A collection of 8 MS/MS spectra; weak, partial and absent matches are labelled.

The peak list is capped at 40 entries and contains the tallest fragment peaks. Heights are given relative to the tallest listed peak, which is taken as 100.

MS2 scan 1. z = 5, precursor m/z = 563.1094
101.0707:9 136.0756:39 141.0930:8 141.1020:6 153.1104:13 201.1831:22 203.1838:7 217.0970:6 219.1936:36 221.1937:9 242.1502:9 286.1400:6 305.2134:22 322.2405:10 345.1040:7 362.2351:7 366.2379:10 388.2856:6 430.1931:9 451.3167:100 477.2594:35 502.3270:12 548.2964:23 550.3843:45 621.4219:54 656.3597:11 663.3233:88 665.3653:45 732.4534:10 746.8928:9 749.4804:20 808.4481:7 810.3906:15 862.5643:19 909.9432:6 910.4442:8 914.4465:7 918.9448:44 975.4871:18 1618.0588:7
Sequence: (itraq8)-GDADFSK(itraq8)YGDDGILQAVK(itraq8)
Estimated probability: 0.99
Alternative assignments: none in contention
Mods: an iTRAQ 8-plex tag on the N-terminus, an iTRAQ 8-plex tag on K7 and an iTRAQ 8-plex tag on K18; Precursor error: -4.0 ppm
Ions assigned: imm(Q) (101.0707); imm(Y) (136.0756); internal LQ (242.1502); internal DGI (286.1400); tag ion (305.2134); internal GDDG (345.1040); b1 (362.2351); y1 (451.3167); b2 (477.2594); b3 (548.2964); y2 (550.3843); y3 (621.4219); b7-H2O++ (656.3597); b4 (663.3233); b7++ (665.3653); y4-NH3 (732.4534); b8++ (746.8928); y4 (749.4804); b5 (810.3906); y5 (862.5643); b12-H2O++ (909.9432); b12-H2O++ iso1 (910.4442); b12++ (918.9448); b13++ (975.4871)

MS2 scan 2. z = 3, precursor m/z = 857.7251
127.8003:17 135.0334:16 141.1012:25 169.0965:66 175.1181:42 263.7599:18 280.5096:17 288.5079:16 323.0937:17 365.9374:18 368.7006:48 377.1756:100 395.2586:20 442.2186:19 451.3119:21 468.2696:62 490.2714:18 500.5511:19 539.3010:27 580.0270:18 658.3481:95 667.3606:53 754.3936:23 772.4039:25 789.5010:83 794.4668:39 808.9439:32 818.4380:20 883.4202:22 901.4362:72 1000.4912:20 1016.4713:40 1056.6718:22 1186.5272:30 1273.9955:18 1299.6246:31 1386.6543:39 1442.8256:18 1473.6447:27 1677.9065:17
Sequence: (itraq8)-YAQSM(ox)VSSLS(ph)TDENPAISDR
Estimated probability: 0.55
Alternative assignments: (itraq8)-YAQSM(ox)VSSLST(ph)DENPAISDR, 0.35
Ions assigned (first sequence): internal PA-CO (141.1012); internal PA (169.0965); y1 (175.1181); y3 (377.1756); y8-H2O++ (442.2186); b1 (468.2696); y4 (490.2714); b2 (539.3010); y6 (658.3481); b3 (667.3606); b4 (754.3936); y7 (772.4039); b5-H2O (883.4202); b5 (901.4362); b6 (1000.4912); y9 (1016.4713); y11-H3PO4 (1186.5272); y12-H3PO4 (1299.6246); y13-H3PO4 (1386.6543); y14-H3PO4 (1473.6447)

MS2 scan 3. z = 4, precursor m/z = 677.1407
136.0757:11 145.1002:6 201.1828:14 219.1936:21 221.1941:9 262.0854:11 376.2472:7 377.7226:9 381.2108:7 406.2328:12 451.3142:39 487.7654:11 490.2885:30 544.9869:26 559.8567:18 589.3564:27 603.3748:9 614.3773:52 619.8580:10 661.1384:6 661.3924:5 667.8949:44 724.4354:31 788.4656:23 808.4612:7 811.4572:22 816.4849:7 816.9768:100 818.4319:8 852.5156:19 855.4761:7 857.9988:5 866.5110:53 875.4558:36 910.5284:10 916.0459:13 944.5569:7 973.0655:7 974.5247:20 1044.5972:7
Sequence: (itraq8)-ANVPK(itraq8)SELQGVVGGM(ox)YK(itraq8)
Estimated probability: 0.99
Alternative assignments: none in contention
Mods: an iTRAQ 8-plex tag on the N-terminus, an iTRAQ 8-plex tag on K5, oxidation on M15 and an iTRAQ 8-plex tag on K17; Precursor error: -0.5 ppm
Ions assigned: imm(Y) (136.0757); internal GGM(ox) (262.0854); b1 (376.2472); y3++ (381.2108); y1 (451.3142); y6++ (487.7654); b2 (490.2885); b5++ (559.8567); b3 (589.3564); b6++ (603.3748); y2 (614.3773); prec-CH4SO++++ (661.1384); prec-CH4SO++++ iso1 (661.3924); b7++ (667.8949); b8++ (724.4354); b9++ (788.4656); b10-NH3++ (808.4612); y5-CH4SO (811.4572); b10++ (816.9768); y4 (818.4319); b11-NH3++ (857.9988); b11++ (866.5110); y5 (875.4558); y6-CH4SO (910.5284); b12++ (916.0459); b13++ (944.5569); b14++ (973.0655); y6 (974.5247)

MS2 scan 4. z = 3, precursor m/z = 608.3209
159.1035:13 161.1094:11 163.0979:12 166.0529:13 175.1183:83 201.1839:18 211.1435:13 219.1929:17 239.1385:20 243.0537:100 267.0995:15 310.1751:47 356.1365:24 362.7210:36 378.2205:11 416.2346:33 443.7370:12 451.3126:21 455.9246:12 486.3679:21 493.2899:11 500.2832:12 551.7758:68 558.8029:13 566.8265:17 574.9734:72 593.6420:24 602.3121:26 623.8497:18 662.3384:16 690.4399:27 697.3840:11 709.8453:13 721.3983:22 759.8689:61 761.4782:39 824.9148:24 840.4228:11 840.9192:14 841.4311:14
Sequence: none found

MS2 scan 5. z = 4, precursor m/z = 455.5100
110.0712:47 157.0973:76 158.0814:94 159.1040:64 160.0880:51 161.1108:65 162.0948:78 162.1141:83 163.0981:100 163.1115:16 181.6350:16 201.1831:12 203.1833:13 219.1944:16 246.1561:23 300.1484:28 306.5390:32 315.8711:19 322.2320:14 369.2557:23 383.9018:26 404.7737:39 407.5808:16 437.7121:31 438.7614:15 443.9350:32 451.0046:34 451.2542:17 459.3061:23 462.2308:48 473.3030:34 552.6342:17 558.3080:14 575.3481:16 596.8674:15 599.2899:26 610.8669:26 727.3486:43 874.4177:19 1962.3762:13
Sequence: (itraq8)-K(itraq8)AHFGAHSEAR
Estimated probability: 0.99
Alternative assignments: none in contention
Mods: an iTRAQ 8-plex tag on the N-terminus and an iTRAQ 8-plex tag on K1; Precursor error: -0.1 ppm
Ions assigned: imm(H) (110.0712); y2 (246.1561); y5++ (300.1484); b3+++ (315.8711); b1++ (369.2557); b5+++ (383.9018); b2++ (404.7737); b6+++ (407.5808); y8++ (437.7121); prec-H2O++++ (451.0046); prec-NH3++++ (451.2542); y4 (462.2308); b3++ (473.3030); b5++ (575.3481); y5 (599.2899); b6++ (610.8669); y7 (727.3486); y8 (874.4177)

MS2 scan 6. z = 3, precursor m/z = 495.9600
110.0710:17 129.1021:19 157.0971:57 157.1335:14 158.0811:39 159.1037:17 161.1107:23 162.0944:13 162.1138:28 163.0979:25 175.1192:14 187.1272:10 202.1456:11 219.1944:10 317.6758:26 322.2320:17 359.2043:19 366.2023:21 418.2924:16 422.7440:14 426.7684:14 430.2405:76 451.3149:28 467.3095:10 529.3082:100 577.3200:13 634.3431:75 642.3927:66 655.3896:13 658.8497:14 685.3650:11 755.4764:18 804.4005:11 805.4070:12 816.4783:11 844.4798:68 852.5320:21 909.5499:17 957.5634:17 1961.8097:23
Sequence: (itraq8)-GSQGPLLVASPR
Estimated probability: 0.99
Alternative assignments: none in contention
Mods: an iTRAQ 8-plex tag on the N-terminus; Precursor error: -2.4 ppm
Ions assigned: y1 (175.1192); y3 (359.2043); y8++ (426.7684); y4 (430.2405); y5 (529.3082); b3 (577.3200); b4 (634.3431); y6 (642.3927); y7 (755.4764); a6 (816.4783); b6 (844.4798); y8 (852.5320); y9 (909.5499); b7 (957.5634)

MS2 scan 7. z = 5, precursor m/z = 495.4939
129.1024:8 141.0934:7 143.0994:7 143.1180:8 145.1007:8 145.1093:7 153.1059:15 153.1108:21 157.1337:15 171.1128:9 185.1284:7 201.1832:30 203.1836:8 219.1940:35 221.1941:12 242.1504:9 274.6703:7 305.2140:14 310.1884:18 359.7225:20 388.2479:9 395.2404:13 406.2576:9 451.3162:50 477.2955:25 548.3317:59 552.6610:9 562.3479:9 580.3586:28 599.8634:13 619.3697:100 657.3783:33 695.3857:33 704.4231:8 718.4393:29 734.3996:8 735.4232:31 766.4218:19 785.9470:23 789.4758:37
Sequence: (itraq8)-TAAAVALTGVDK(itraq8)ADEK(itraq8) via the M+1 peak
Estimated probability: 0.99
Alternative assignments: none in contention
Mods: an iTRAQ 8-plex tag on the N-terminus, an iTRAQ 8-plex tag on K12 and an iTRAQ 8-plex tag on K16
Ions assigned: internal AV-CO (143.1180); internal AL-CO (157.1337); internal AV (171.1128); internal AL (185.1284); internal AAV (242.1504); tag ion (305.2140); b1 (406.2576); y1 (451.3162); b2 (477.2955); b3 (548.3317); y2-H2O (562.3479); y2 (580.3586); y5++ (599.8634); b4 (619.3697); y6++ (657.3783); y3 (695.3857); internal GVDK(itraq8) (704.4231); b5 (718.4393); internal DK(itraq8)AD (734.3996); y8++ (735.4232); y4 (766.4218); y9++ (785.9470); b6 (789.4758)

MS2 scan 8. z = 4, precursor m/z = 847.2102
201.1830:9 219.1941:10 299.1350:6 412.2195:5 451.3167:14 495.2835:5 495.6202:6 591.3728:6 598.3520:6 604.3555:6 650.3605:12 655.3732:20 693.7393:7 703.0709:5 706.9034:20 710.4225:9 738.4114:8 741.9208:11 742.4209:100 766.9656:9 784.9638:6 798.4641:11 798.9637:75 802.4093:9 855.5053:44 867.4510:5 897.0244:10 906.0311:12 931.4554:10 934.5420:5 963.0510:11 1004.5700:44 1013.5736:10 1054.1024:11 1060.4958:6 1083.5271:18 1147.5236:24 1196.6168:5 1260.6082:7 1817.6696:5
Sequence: (itraq8)-K(itraq8)ATM(ox)QDLAILTGGTVISEEM(ox)GM(ox)K(itraq8) via the M+1 peak
Estimated probability: 0.99
Alternative assignments: none in contention
Mods: an iTRAQ 8-plex tag on the N-terminus, an iTRAQ 8-plex tag on K1, oxidation on M4, oxidation on M20, oxidation on M22 and an iTRAQ 8-plex tag on K23
Ions assigned: y1 (451.3167); y3-CH4SO (591.3728); y2 (598.3520); b6++ (650.3605); y3 (655.3732); b7++ (706.9034); y4-CH4SO (738.4114); b8++ (742.4209); b9++ (798.9637); y4 (802.4093); b10++ (855.5053); y5-CH4SO (867.4510); b11-H2O++ (897.0244); b11++ (906.0311); y5 (931.4554); b12++ (934.5420); b13++ (963.0510); b14-H2O++ (1004.5700); b14++ (1013.5736); b15-H2O++ (1054.1024); y6 (1060.4958); y7-CH4SO (1083.5271); y7 (1147.5236); y8-CH4SO (1196.6168); y8 (1260.6082)

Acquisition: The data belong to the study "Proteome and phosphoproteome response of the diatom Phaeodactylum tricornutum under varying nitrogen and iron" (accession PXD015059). Organism(s): Phaeodactylum tricornutum. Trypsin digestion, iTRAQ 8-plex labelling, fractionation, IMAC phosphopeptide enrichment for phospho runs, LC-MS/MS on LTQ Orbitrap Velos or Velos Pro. Mass spectrometer: LTQ Orbitrap Velos.